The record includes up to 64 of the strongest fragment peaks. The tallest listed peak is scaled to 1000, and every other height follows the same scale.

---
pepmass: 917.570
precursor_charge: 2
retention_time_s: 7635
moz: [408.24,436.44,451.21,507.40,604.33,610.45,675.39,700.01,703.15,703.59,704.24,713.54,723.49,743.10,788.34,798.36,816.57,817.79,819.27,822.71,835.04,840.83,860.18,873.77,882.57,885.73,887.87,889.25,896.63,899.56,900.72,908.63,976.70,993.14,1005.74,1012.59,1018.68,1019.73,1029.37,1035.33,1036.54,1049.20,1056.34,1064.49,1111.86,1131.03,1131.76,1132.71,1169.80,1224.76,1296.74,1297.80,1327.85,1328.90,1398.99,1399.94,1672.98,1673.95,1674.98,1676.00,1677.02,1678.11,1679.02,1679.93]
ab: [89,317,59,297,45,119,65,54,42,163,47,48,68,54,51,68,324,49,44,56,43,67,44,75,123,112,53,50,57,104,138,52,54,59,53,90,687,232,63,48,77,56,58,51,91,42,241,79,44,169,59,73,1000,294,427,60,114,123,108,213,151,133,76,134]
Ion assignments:
| m/z | ion |
|---|---|
| 610.45 | y5 |
| 723.49 | y6 +L |
| 822.71 | y7 +V |
| 1018.68 | y9 +PV |
| 1131.76 | y10 +L |
| 1327.85 | y12 +PV |
| 1398.99 | y13 +A |
| 700.01 | y13^2 |
| 436.44 | b1 +[TMTpro]-M |
| 507.40 | b2 +A |
| 604.33 | b3 +P |
| 703.59 | b4 +V |
| 816.57 | b5 +L |
| 1012.59 | b7 +PV |
| 1111.86 | b8 +V |
| 1224.76 | b9 +L |
| 408.24 | a1 |
| 675.39 | a4 |
| 885.73 | a6 |
| 908.63 | p-18^2 |
| 1019.73 | y9+i |
| 1132.71 | y10+i |
| 1328.90 | y12+i |
| 1399.94 | y13+i |
Top hit: [TMTpro]-MAPVLPVVLPLQPR
Assignment confidence: 0.99
Runners-up: none
Modified residues: a TMTpro tag on the N-terminus; Formula: C80[13C]7H149N19[15N]2O19S; Calculated monoisotopic mass: 1833.1235 Da; Share of listed intensity explained: 63%; Bond coverage: 8 of 13; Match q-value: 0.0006; From protein: Rod outer segment membrane protein 1 (Rom1, P32958); Position in protein: 1-14; Taxon: Mus musculus; Stretches of unproven order: P6-V7, P10-R14

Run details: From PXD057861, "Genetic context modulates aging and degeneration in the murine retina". The sample material stems from Mus musculus. Experimental condition: material: retina; mixed conditions: nine mouse strains at 4, 12 and 18 months, both sexes, plus pooled carrier channel. The proteins were cleaved with trypsin. Data were collected with CID fragmentation on Orbitrap Eclipse. Fragment m/z values are accurate only to about 0.5.